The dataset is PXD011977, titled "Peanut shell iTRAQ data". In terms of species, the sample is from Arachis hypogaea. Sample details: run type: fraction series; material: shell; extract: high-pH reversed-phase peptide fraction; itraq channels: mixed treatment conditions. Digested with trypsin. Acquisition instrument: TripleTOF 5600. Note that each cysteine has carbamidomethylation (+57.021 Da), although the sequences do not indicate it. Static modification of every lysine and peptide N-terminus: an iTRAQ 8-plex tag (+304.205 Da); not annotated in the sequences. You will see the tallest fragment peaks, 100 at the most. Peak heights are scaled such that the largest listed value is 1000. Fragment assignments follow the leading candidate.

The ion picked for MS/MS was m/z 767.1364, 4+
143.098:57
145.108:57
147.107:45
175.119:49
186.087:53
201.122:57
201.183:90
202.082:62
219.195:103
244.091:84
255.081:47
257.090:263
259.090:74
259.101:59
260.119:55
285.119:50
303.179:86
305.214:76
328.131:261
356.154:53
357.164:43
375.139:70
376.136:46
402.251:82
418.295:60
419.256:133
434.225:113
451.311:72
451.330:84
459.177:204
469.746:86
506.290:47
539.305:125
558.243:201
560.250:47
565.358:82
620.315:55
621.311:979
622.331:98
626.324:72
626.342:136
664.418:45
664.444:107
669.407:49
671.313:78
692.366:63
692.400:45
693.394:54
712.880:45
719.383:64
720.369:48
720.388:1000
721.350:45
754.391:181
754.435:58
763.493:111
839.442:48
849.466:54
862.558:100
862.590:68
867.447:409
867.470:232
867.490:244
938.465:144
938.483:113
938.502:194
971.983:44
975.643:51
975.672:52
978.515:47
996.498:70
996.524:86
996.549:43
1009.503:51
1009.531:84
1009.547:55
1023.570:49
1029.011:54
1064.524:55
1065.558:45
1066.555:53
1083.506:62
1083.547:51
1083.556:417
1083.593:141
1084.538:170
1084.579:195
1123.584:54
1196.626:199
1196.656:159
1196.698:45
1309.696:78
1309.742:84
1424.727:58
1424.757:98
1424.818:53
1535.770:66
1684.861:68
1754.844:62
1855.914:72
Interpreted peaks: 175.119 [y1]; 186.087 [AN internal]; 201.122 [IS internal]; 202.082 [NS internal]; 244.091 [QD internal]; 303.179 [y2]; 305.214 [tag ion]; 402.251 [y3]; 419.256 [b1]; 506.290 [b2]; 539.305 [y4]; 621.311 [b3]; 626.342 [y5]; 712.880 [y12++]; 720.388 [b4]; 754.391 [y6]; 849.466 [y7-H2O]; 867.447 [b5]; 867.470 [y7]; 938.483 [b6]; 971.983 [y17++]; 978.515 [y8-H2O]; 996.524 [y8]; 1009.531 [b7]; 1029.011 [y18++]; 1064.524 [y19++]; 1065.558 [y9-H2O]; 1066.555 [y9-H2O M+1]; 1083.556 [y9]; 1123.584 [b8]; 1196.626 [y10]; 1309.742 [y11]; 1424.757 [y12]; 1535.770 [y13-NH3]; 1855.914 [y16]
Possible identities:
1. NSDVFAANSTAMQDLISELQSHVQR, probability 0.99
PTMs: only the fixed ones
Molecular formula: C122[13C]7H209N38[15N]O45S
Theoretical neutral mass: 3064.5191 Da
Mass error: -0.8 ppm
Explained intensity: 49%
Protein's organism: Arachis hypogaea
Observed mass: 3064.516 Da
Order taken from the database: T10-Q13